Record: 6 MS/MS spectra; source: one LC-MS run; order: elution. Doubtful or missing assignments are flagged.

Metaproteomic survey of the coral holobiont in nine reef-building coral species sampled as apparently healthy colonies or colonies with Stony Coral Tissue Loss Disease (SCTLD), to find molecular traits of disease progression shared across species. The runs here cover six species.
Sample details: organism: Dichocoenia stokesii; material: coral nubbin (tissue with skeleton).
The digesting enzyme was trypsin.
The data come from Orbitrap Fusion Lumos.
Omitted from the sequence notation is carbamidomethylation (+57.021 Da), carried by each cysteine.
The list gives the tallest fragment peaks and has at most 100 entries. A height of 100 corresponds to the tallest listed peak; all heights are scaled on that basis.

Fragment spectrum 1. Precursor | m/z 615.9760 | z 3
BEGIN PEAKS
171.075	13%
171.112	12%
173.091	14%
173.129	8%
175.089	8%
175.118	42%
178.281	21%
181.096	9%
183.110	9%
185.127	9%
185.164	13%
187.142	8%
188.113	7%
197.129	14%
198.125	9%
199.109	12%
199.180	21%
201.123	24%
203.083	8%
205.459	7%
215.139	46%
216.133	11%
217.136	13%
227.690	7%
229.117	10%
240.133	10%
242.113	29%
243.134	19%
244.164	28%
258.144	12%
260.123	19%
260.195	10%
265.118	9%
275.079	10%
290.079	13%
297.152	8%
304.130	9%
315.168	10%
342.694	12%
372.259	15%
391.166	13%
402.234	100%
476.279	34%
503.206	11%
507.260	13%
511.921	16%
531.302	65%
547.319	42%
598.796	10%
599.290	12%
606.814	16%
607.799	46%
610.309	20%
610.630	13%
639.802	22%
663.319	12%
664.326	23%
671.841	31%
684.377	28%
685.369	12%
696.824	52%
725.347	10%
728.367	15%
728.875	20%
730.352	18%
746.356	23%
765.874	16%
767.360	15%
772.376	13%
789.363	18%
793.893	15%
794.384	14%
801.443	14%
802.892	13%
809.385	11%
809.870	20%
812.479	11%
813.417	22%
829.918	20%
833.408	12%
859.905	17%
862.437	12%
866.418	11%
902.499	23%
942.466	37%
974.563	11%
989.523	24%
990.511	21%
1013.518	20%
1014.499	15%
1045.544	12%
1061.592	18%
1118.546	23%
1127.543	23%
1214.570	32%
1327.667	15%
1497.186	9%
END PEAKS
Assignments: 175.118 [y1], 476.279 [y4], 547.319 [y5], 684.377 [y6], 342.694 [y6 2+], 813.417 [y7], 942.466 [y8], 1013.518 [y9], 507.260 [y9 2+], 1127.543 [y10], 1214.570 [y11], 607.799 [y11 2+], 1327.667 [y12], 664.326 [y12 2+], 216.133 [b2], 833.408 [b8], 598.796 [y11-H2O 2+], 198.125 [b2-H2O], 199.109 [b2-NH3], 610.309 [prec-NH3 3+], 242.113 [internal-STA-H2O], 260.123 [internal-STA], 304.130 [internal-TAM], 315.168 [internal-LSN], 391.166 [internal-STAM]
Ranking:
1. KSTAMLSNAEEHATLSR - 99%
Mods: none
Chemical formula: C75H128N24O28S
Calculated mass: 1844.9051 Da
Precursor mass error: +0.6 ppm
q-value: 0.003

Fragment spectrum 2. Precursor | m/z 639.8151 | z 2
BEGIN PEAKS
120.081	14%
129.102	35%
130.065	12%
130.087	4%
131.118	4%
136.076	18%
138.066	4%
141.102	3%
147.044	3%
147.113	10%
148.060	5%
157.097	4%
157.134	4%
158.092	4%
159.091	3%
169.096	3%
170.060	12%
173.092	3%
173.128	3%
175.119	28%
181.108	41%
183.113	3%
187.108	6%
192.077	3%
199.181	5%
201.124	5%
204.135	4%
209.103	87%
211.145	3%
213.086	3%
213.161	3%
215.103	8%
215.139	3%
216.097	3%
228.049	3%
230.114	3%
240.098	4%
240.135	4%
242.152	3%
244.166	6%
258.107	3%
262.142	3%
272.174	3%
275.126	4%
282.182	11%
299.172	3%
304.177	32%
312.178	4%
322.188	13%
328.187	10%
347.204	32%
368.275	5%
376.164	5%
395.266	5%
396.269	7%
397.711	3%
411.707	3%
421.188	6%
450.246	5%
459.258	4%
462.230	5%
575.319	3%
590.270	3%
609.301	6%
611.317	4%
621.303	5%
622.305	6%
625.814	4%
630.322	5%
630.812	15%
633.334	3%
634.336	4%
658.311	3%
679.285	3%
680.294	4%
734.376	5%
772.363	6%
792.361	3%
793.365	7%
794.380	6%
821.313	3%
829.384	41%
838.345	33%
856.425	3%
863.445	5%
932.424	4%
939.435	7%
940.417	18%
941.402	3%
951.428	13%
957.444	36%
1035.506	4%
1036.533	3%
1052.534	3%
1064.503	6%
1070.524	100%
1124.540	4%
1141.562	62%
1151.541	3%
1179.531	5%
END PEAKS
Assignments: 175.119 [y1], 462.230 [y4], 609.301 [y5], 772.363 [y6], 829.384 [y7], 957.444 [y8], 1070.524 [y9], 1141.562 [y10], 209.103 [b2], 322.188 [b3], 450.246 [b4], 158.092 [y1-NH3], 939.435 [y8-H2O], 940.417 [y8-NH3], 1124.540 [y10-NH3], 304.177 [b3-H2O], 181.108 [a2], 630.812 [prec-H2O 2+], 242.152 [internal-LQ], 299.172 [internal-LQG], 120.081 [imm F], 136.076 [imm Y]
Ranking:
1. HALQGYFD[Methyl]SAR - 25%
2. another sequence or form - 75%

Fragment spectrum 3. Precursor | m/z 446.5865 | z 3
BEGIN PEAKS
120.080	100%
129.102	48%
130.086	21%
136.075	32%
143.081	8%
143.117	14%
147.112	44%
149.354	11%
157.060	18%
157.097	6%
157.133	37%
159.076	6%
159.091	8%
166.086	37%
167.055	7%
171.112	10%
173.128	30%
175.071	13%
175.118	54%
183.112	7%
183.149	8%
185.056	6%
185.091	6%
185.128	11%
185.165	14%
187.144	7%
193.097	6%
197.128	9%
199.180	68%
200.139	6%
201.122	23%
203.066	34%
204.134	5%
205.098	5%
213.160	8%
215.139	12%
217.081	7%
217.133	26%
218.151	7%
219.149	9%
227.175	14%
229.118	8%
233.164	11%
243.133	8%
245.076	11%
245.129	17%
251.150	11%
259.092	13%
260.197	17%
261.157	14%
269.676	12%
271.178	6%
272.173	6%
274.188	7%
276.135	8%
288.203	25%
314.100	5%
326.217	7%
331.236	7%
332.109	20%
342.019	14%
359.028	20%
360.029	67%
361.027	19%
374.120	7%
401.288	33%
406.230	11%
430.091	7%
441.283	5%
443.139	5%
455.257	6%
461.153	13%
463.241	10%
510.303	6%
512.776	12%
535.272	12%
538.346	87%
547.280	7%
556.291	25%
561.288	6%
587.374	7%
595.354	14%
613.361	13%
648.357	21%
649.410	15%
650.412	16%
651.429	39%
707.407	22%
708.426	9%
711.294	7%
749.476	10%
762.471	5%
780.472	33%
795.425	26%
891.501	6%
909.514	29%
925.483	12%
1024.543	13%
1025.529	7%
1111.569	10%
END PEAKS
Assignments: nothing assigned
Ranking: no reliable match

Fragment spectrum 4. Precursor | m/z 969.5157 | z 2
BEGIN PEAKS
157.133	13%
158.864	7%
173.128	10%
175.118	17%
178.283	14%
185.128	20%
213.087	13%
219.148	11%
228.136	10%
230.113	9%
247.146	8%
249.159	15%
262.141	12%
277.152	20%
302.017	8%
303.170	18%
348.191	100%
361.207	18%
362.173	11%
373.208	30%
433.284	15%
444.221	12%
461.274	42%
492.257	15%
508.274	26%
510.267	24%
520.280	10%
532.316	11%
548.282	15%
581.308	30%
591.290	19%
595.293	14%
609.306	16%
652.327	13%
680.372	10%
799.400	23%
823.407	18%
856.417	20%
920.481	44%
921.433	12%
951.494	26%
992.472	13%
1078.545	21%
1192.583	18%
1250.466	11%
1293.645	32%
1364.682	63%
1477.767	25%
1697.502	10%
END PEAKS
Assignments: nothing assigned
Ranking: unknown

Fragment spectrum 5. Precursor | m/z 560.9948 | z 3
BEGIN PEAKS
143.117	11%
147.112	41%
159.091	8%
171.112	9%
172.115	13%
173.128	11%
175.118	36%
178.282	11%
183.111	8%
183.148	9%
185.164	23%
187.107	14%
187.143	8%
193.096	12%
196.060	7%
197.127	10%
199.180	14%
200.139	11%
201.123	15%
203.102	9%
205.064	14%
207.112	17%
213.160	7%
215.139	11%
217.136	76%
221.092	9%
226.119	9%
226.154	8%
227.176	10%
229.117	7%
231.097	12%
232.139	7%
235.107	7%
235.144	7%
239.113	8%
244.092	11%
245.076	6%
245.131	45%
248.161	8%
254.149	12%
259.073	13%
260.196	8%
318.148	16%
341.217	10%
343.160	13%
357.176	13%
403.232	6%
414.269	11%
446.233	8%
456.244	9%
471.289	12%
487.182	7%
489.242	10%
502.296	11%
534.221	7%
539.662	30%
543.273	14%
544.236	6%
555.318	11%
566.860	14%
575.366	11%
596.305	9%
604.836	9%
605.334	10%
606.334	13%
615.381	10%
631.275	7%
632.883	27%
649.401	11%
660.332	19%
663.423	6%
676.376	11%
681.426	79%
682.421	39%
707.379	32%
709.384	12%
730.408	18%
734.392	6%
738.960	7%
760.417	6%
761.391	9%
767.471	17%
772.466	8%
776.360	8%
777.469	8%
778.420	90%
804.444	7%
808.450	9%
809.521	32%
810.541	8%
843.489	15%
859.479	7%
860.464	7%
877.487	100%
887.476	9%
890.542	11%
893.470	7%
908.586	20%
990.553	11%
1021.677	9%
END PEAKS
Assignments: 147.112 [y1], 260.196 [y2], 414.269 [y4], 471.289 [y5], 681.426 [y7], 341.217 [y7 2+], 809.521 [y8], 908.586 [y9], 1021.677 [y10], 575.366 [y11 2+], 632.883 [y12 2+], 682.421 [y13 2+], 738.960 [y14 2+], 767.471 [y15 2+], 205.064 [b2], 318.148 [b3], 566.860 [y11-NH3 2+], 254.149 [b3-CH4SO], 596.305 [b6-CH4SO], 709.384 [b7-CH4SO], 808.450 [b8-CH4SO], 539.662 [prec-CH4SO 3+], 555.318 [prec-NH3 3+], 343.160 [internal-VDQ], 357.176 [internal-DQL], 456.244 [internal-LVDQ]
Ranking:
1. M[Oxidation]GLVDQLVKPLGPGLK - 99%
Mods: oxidation on M1
Chemical formula: C76H133N19O21S
Calculated mass: 1679.9644 Da
Precursor mass error: -1.1 ppm
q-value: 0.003

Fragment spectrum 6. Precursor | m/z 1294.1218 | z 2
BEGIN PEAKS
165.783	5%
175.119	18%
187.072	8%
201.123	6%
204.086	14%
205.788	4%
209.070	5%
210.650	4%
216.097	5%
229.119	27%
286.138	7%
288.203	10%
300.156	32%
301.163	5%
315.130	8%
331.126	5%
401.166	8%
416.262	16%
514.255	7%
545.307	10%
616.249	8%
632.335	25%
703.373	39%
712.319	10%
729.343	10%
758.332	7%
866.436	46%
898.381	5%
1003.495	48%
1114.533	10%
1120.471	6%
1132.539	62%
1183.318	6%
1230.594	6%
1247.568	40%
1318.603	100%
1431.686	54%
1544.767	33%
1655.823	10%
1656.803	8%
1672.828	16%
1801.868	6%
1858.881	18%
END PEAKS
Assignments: nothing assigned
Ranking: unidentified